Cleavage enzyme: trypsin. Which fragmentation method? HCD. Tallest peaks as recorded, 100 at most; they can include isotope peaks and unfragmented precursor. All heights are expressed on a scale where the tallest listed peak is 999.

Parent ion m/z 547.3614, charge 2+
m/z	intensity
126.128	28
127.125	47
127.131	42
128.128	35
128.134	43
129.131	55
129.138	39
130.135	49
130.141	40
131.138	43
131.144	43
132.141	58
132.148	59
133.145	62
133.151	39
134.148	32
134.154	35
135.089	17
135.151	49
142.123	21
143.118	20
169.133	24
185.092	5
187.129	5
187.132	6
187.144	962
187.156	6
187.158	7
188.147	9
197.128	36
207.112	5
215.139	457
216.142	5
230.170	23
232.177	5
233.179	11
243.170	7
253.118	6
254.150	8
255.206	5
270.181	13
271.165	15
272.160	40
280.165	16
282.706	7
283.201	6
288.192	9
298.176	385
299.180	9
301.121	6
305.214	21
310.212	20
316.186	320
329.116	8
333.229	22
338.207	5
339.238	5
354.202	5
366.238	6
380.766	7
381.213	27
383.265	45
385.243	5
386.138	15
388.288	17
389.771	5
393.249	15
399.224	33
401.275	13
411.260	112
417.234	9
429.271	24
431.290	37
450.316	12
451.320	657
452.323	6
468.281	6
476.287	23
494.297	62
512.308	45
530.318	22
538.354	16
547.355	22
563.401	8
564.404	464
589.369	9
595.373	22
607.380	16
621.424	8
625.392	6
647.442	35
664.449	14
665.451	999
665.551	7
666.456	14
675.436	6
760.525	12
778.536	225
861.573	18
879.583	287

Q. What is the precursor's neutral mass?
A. A neutral mass of 1092.708 Da follows from (m/z − 1.00728) × 2.

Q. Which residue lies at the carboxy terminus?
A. Lysine (K).

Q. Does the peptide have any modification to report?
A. Yes, modified as follows: a TMTpro tag on K7.

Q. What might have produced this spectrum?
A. TITITLK(tmtpro) [very high, 99%]

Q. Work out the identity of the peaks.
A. tag reporter (126.13) | tag reporter (127.13) | tag reporter (127.13) | tag reporter (128.13) | tag reporter (128.13) | tag reporter (129.13) | tag reporter (129.14) | tag reporter (130.14) | tag reporter (130.14) | tag reporter (131.14) | tag reporter (131.14) | tag reporter (132.14) | tag reporter (132.15) | tag reporter (133.15) | tag reporter (133.15) | tag reporter (134.15) | tag reporter (134.15) | tag reporter (135.15) | a2 (187.14) | a2 isotope (188.15) | b2-H2O (197.13) | b2 (215.14) | b2 isotope (216.14) | a3 (288.19) | b3-H2O (298.18) | b3-H2O isotope (299.18) | tag ion (305.21) | b3 (316.19) | y4-H2O++ (380.77) | y4++ (389.77) | a4 (401.28) | b4-H2O (411.26) | b4 (429.27) | y5-H2O++ (431.29) | y1 (451.32) | y1 isotope (452.32) | b5-H2O (512.31) | b5 (530.32) | precursor-H2O++ (538.35) | y2 (564.40) | b6-H2O (625.39) | y3-H2O (647.44) | y3 (665.45) | y3 isotope (666.46) | y4-H2O (760.53) | y4 (778.54) | y5-H2O (861.57) | y5 (879.58)

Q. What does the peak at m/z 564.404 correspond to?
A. Identity of m/z 564.404: y2 - the last 2 residues (LK), charge 1+.

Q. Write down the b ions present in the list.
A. b2, b3, b4 and b5.

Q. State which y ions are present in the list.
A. y1, y2, y3, y4 and y5.

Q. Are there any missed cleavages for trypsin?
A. Zero.